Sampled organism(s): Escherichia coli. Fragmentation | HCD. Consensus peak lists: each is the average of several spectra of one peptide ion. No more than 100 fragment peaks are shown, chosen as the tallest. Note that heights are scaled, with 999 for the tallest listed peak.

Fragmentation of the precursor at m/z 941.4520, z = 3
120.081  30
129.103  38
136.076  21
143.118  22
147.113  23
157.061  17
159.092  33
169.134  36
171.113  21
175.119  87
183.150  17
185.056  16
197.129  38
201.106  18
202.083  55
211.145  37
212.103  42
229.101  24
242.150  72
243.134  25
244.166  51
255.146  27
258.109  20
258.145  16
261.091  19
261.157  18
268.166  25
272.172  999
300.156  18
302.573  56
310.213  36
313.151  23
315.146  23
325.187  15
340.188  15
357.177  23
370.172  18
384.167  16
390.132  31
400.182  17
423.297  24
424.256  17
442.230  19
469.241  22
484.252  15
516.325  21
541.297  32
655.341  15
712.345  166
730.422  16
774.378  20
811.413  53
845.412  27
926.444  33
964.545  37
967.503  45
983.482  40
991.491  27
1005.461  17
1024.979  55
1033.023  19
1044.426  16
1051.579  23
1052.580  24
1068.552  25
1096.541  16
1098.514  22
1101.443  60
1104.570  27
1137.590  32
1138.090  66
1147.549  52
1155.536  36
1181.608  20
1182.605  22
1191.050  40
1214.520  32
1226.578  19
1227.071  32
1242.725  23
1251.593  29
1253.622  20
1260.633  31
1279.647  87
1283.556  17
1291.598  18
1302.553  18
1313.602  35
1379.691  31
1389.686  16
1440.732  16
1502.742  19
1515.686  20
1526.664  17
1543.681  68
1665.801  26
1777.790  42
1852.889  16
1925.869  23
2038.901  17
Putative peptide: SNN[+0.9840]GSSPLVLWYN[+0.9840]QLGMNDVDRVGGK - fairly confident
Modifications: deamidation on N3 and deamidation on N13 | Chemical formula: C121H188N34O42S | Share of listed intensity explained: 13% | Protein: Phosphoenolpyruvate synthase (ppsA, P23538) | Species: Escherichia coli | Residues whose order the peaks leave open: S1-N2, G4-S5, P7-L8, W11-Q14, G16-D19, V20-D21, R22-V23
Peak assignments: 1138.090 -> y20 2+ | 202.083 -> b2 | 1147.549 -> y11 | 983.482 -> y17 2+ | 129.103 -> y1-H2O | 159.092 -> immonium W | 1260.633 -> y12 | 147.113 -> y1 | 136.076 -> immonium Y | 516.325 -> y5 | 1181.608 -> y21 2+ | 1253.622 -> y23 2+ | 1033.023 -> y18 2+ | 261.157 -> y3 | 1852.889 -> y16 | 185.056 -> b2-NH3 | 730.422 -> y7